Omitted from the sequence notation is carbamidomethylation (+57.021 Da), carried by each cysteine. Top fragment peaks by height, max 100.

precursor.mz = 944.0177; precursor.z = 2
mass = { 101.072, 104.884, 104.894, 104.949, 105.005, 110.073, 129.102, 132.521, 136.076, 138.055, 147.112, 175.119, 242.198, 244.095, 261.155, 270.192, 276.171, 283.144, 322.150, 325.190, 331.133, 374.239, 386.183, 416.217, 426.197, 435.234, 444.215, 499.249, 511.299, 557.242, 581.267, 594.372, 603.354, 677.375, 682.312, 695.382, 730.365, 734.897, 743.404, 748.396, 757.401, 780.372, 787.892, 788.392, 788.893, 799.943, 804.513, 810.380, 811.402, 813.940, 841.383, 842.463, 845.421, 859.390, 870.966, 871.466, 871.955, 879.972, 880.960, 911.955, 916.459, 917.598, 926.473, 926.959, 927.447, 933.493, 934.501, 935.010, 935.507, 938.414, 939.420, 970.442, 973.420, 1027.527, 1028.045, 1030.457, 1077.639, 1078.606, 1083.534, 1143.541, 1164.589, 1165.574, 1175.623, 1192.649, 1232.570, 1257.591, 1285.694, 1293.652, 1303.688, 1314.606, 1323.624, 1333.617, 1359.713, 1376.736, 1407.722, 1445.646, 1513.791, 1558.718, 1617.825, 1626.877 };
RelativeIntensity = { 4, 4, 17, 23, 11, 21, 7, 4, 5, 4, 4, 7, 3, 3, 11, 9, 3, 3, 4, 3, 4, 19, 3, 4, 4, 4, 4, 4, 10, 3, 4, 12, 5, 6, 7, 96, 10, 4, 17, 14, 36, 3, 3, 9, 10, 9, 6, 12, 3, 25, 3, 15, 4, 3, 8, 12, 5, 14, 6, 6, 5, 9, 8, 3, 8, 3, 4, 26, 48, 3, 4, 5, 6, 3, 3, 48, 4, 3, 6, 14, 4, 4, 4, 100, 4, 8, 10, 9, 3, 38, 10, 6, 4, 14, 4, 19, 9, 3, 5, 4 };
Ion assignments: Imm-H at 110.073, y1-H2O at 129.102, y1 at 147.112, a2 at 242.198, y3 at 261.155, b2 at 270.192, internal PSH at 322.150, internal IPN at 325.190, y4 at 374.239, internal PSHI at 435.234, y5 at 511.299, b5 at 594.372, y7-H2O at 677.375, y7 at 695.382, b13-H2O 2+ at 748.396, b13 2+ at 757.401, b7 at 804.513, b14 2+ at 813.940, b15 2+ at 842.463, b16 2+ at 870.966, b16 2+ isotope at 871.466, b8 at 917.598, parent-H2O 2+ at 935.010, parent-NH3 2+ at 935.507, y9 at 970.442, b9 at 1077.639, y10 at 1083.534, b10-NH3 at 1175.623, b10 at 1192.649, y12 at 1293.652, b12-NH3 at 1359.713, b12 at 1376.736, b13 at 1513.791, y15 at 1617.825, b14 at 1626.877
Candidate sequences: {"RIPNLPIICDPSHIGGK": 0.99}
Mass error: +0.6 ppm; Cleavages seen: 11 of 16; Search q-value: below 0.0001; Precursor neutral mass: 1886.021 Da; Residues whose order the peaks leave open: R1-I2, P3-L5, P6-I7, P11-S12
Apparently also in the isolation window: GEGSLMGNIGYQTNYER (2+), giving y1 at 175.119, b3 at 244.095, y4 at 581.267, y5 at 682.312, y8 at 1030.457, y9 at 1143.541, y10 at 1257.591, y11 at 1314.606, y12 at 1445.646

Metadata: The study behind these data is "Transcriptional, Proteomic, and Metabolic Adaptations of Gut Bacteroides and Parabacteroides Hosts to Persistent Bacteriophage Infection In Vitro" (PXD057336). Protease: trypsin. Measured on Orbitrap Exploris 480 (HCD).